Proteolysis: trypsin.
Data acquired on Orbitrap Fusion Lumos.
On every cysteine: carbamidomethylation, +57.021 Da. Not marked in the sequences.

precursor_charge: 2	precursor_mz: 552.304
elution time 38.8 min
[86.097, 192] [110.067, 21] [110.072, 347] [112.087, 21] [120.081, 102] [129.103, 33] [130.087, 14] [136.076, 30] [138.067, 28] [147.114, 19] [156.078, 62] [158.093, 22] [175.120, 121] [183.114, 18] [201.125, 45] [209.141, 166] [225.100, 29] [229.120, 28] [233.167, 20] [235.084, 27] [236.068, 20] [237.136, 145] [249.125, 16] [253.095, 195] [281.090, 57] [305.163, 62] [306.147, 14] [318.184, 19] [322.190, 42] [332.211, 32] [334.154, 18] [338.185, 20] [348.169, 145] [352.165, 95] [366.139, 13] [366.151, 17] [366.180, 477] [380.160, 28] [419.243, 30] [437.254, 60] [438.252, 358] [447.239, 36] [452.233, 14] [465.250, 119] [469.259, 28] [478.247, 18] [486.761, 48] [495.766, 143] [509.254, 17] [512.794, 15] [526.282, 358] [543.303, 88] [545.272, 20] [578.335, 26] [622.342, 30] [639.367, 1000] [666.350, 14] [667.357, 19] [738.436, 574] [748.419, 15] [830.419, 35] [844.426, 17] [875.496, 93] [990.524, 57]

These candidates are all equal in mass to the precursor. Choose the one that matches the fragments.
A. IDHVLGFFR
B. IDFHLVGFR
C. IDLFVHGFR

A

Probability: 99%
Interpreted peaks: 86.097 imm. L/I, 110.072 imm. H, 112.087 imm. R-NH3, 120.081 imm. F, 158.093 y(1)-NH3, 175.120 y(1), 201.125 a(2), 209.141 internal-HV-CO, 225.100 internal-DH-CO, 229.120 b(2), 237.136 internal-HV, 253.095 internal-DH, 305.163 y(2)-NH3, 318.184 b(6)^2, 322.190 y(2), 338.185 a(3), 348.169 b(3)-H2O, 352.165 internal-DHV, 366.180 b(3), 437.254 a(4), 438.252 y(7)^2, 447.239 b(4)-H2O, 452.233 y(3)-NH3, 465.250 b(4), 469.259 y(3), 486.761 y(8)-H2O^2, 495.766 y(8)^2, 509.254 y(4)-NH3, 526.282 y(4), 543.303 precursor-H2O^2, 578.335 b(5), 622.342 y(5)-NH3, 639.367 y(5), 738.436 y(6), 875.496 y(7), 990.524 y(8)